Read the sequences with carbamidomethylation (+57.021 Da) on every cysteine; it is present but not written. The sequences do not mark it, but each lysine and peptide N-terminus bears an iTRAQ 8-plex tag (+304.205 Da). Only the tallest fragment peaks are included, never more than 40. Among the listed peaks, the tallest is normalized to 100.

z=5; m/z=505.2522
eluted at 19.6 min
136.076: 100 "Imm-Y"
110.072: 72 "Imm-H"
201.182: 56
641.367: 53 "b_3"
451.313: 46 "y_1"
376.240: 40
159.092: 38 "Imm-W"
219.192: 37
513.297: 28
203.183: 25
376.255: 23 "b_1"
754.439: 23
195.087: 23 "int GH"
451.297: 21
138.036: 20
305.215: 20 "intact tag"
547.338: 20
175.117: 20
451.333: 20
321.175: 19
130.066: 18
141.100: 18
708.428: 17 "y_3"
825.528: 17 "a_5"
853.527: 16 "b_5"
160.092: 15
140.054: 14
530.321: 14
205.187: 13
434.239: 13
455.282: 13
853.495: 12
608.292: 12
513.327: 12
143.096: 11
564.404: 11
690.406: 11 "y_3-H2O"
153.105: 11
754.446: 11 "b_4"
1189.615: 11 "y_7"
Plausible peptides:
  AHQLVMEGYTWGHEQK	highly likely
Modifications: only the fixed ones
Molecular formula: C99[13C]14H172N30[15N]2O31S
Calculated monoisotopic mass: 2521.2997 Da
Precursor mass error: -29.7 ppm
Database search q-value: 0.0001
Measured neutral mass: 2521.225 Da

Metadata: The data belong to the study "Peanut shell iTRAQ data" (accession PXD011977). This sample is of Arachis hypogaea origin. Sample conditions: run type: fraction series; material: shell; extract: high-pH reversed-phase peptide fraction; itraq channels: mixed treatment conditions. Proteins were digested with trypsin. Acquired on TripleTOF 5600.